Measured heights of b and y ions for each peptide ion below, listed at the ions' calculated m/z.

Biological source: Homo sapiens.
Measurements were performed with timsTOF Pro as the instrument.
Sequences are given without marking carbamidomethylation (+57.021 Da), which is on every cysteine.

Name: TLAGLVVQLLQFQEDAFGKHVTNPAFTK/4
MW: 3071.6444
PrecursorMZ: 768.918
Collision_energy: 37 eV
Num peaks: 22
456.282 39 b5
466.266 80 y4
555.350 44 b6
563.319 38 y5
600.330 66 y11^2
654.419 28 b7
673.864 11 y12^2
709.383 100 y13^2
766.896 11 y14^2
778.409 37 y7
782.477 39 b8
895.447 49 y16^2
895.561 26 b9
968.981 43 y17^2
1014.537 45 y9
1033.010 64 y18^2
1089.553 45 y19^2
1136.704 35 b11
1146.095 55 y20^2
1199.653 11 y11
1210.124 33 y21^2
1417.759 35 y13

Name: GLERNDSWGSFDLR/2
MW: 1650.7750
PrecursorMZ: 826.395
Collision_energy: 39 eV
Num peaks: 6
288.203 94 y2
685.326 100 b6
880.431 45 y7
967.463 69 y8
1082.490 83 y9
1364.587 38 b12

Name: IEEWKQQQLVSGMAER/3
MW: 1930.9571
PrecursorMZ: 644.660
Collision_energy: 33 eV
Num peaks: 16
243.134 57 b2
506.239 49 y4
535.767 46 b8^2
563.261 26 y5
623.814 89 y11^2
650.293 100 y6
687.862 53 y12^2
749.361 35 y7
779.390 37 b13^2
845.422 29 y14^2
862.445 43 y8
909.944 73 y15^2
942.468 49 b7
990.504 26 y9
1070.526 21 b8
1118.562 38 y10

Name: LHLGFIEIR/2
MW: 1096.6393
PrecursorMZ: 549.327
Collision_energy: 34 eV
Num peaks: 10
251.150 14 b2
288.203 21 y2
364.234 29 b3
530.330 14 y4
568.324 14 b5
677.398 14 y5
734.420 66 y6
810.451 13 b7
847.504 100 y7
984.562 19 y8

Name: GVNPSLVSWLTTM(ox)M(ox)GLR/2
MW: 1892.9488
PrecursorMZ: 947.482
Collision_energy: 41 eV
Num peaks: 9
288.203 71 y2
345.224 7 y3
455.225 79 b5
568.309 48 b6
667.377 98 b7
1140.554 34 y9
1227.586 100 y10
1326.654 49 y11
1623.823 34 y14

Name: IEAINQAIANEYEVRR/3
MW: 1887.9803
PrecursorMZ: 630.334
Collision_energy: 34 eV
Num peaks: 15
243.134 31 b2
314.171 49 b3
430.288 59 y3
518.762 15 y8^2
575.304 55 y9^2
610.823 48 y10^2
674.852 52 y11^2
722.394 11 y5
731.873 60 y12^2
740.394 11 b7
788.416 57 y13^2
823.934 100 y14^2
888.455 48 y15^2
965.480 33 y7
1036.517 22 y8

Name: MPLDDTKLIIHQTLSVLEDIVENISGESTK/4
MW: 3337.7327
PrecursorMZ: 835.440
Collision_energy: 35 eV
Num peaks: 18
482.733 100 y9^2
514.278 87 b9^2
521.257 60 y5
532.267 100 y10^2
608.289 70 y6
673.286 19 b6
721.373 98 y7
835.416 60 y8
853.961 75 b15^2
903.495 32 b16^2
960.037 60 b17^2
964.458 44 y9
1063.527 45 y10
1082.072 95 b19^2
1138.614 65 b20^2
1176.611 92 y11
1188.148 39 b21^2
1277.692 68 b11

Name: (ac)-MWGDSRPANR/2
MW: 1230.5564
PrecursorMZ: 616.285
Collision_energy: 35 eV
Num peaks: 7
289.162 100 y2
360.138 52 b2
457.252 97 y4
775.319 55 b6
872.433 52 y8
1057.452 35 b9
1058.513 29 y9

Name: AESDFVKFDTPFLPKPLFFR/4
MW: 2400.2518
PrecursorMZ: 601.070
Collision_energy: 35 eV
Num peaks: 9
520.240 83 b9^2
582.340 57 y4
631.376 100 y10^2
679.393 88 y5
807.488 49 y6
876.995 86 y14^2
904.540 93 y7
1017.624 75 y8
1261.746 44 y10

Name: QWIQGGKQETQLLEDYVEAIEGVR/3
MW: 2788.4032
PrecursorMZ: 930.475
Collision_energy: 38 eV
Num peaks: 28
274.187 71 y2
315.145 41 b2
331.209 62 y3
428.229 50 b3
460.251 15 y4
556.288 37 b4
573.336 55 y5
613.309 89 b5
640.312 53 y11^2
642.820 82 b11^2
644.373 99 y6
696.854 55 y12^2
753.396 59 y13^2
755.904 62 b13^2
773.415 69 y7
820.426 38 b14^2
872.484 29 y8
877.939 100 b15^2
959.471 71 b16^2
996.500 52 y17^2
1035.547 51 y9
1055.527 54 b9
1073.526 66 b18^2
1117.569 23 y20^2
1150.574 25 y10
1279.616 47 y11
1284.633 35 b11
1392.701 5 y12

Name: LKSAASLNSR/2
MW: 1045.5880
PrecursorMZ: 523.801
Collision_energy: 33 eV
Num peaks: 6
242.186 38 b2
576.310 61 y5
647.347 100 y6
718.384 88 y7
805.416 97 y8
933.511 8 y9